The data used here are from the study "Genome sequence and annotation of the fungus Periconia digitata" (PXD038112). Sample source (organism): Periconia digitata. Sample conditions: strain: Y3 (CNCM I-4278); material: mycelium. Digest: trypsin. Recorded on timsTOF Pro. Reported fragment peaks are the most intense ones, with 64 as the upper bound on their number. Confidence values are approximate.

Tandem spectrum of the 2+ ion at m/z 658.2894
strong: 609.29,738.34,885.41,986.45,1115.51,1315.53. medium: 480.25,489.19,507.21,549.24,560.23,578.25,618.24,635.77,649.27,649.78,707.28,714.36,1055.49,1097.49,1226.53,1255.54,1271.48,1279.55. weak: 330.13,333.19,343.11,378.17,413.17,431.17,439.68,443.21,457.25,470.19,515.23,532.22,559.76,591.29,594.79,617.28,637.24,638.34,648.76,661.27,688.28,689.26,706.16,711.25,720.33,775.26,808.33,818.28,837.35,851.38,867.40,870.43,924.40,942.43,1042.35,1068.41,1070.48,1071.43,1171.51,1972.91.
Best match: AEETFEEFSAR
Estimated probability: 99%
Modifications: none; Formula: C57H82N14O22; Monoisotopic mass: 1314.5728 Da; Explained intensity: 62%; Source protein: Cytochrome c oxidase subunit 6, mitochondrial (PDIGIT_LOCUS3078, A0A9W4U654); Precursor neutral mass: 1314.564 Da; Stretches of unproven order: A1-E2, S9-R11
Fragment annotation: 333.19 = y3, 480.25 = y4, 609.29 = y5, 738.34 = y6, 885.41 = y7, 443.21 = y7^2+, 986.45 = y8, 1115.51 = y9, 330.13 = b3, 431.17 = b4, 578.25 = b5, 707.28 = b6, 591.29 = y5-H2O, 720.33 = y6-H2O, 867.40 = y7-H2O, 1097.49 = y9-H2O, 549.24 = y9-H2O^2+, 1226.53 = y10-H2O, 413.17 = b4-H2O, 560.23 = b5-H2O, 649.27 = precursor-H2O^2+, 649.78 = precursor-NH3^2+